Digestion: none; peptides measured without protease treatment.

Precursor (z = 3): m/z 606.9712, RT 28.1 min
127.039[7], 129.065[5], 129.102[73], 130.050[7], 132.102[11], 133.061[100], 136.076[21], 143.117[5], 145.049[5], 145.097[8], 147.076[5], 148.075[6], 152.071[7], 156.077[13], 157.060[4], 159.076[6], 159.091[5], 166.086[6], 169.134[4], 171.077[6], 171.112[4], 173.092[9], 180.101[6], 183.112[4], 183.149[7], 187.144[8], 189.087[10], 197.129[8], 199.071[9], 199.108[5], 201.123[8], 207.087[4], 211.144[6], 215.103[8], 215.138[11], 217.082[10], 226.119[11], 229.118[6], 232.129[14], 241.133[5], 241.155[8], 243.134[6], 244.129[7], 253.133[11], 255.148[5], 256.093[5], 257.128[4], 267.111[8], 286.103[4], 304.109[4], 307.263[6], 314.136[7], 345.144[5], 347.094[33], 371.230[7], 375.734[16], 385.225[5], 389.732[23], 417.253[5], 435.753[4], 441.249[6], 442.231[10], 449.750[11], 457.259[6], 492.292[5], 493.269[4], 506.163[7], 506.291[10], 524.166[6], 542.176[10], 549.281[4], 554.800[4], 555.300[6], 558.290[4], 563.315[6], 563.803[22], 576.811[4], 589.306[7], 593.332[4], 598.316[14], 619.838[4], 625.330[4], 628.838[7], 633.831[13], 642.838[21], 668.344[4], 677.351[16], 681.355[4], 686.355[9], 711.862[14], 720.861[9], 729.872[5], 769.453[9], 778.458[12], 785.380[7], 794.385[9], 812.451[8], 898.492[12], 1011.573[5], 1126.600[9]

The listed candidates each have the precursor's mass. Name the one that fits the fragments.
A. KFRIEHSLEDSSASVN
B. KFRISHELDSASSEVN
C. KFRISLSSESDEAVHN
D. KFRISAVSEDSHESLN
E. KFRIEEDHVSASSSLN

Answer: B

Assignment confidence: 99%
Identified fragments: 133.06 -> y1, 215.10 -> y2-NH3, 232.13 -> y2, 385.23 -> b6^2+, 449.75 -> b7^2+, 506.29 -> b8^2+, 554.80 -> b9-H2O^2+, 555.30 -> b9-H2O^2+ isotope, 563.80 -> b9^2+, 598.32 -> b10-H2O^2+, 633.83 -> b11-H2O^2+, 642.84 -> b11^2+, 677.35 -> b12-H2O^2+, 686.36 -> b12^2+, 720.86 -> b13-H2O^2+, 729.87 -> b13^2+, 769.45 -> b6, 785.38 -> b14-H2O^2+, 794.39 -> b14^2+, 898.49 -> b7, 1011.57 -> b8, 1126.60 -> b9